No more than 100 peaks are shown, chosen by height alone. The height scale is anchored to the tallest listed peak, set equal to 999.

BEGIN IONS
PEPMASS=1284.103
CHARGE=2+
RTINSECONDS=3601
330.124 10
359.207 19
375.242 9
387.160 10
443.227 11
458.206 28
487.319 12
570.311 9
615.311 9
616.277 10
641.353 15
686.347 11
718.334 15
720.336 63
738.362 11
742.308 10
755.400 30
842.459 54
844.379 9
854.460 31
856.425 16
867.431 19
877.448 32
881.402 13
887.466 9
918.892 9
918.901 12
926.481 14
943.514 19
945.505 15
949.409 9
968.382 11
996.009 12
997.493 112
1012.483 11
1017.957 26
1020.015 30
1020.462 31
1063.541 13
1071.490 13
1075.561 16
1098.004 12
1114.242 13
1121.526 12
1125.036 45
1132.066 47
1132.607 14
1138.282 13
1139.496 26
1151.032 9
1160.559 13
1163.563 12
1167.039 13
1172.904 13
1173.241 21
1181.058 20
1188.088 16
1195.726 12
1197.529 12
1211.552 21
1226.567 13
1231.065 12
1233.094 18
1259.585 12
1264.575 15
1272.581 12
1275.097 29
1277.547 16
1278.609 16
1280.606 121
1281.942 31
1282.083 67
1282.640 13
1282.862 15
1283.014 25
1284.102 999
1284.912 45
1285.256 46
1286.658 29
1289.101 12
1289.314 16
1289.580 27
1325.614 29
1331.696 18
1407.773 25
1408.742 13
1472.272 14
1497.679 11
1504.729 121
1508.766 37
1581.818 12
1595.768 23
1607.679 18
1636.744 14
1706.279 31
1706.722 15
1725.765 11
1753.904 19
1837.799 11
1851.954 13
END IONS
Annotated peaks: 487.319 y(4) | 842.459 y(7) +PEE | 943.514 y(8) +T | 570.311 b(5) | 641.353 b(6) +A | 755.400 b(7) +N | 854.460 b(8) +V | 1725.765 b(15) | 926.481 y(8)-NH3 | 1098.004 y(19)-NH3^2+ | 738.362 b(7)-NH3 | 1607.679 b(14)-NH3 | 1275.097 prec-H2O^2+ | 1284.102 prec^2+
Assignment: LLEDVANVDC(+57.02)SYNMTPEELNIK
Assignment confidence: strong
Elemental formula: C109H175N27O40S2; Explained intensity: 40%; Observed mass: 2566.191 Da; Stretches of unproven order: L1-V5, D9-M14, P16-E18, L19-K22

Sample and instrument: The biological source of the sample is Arabidopsis thaliana. Experimental condition: extract: IgG bead affinity purification, in-gel tryptic digest. The protease here was trypsin. The mass spectrometer used for acquisition was maXis.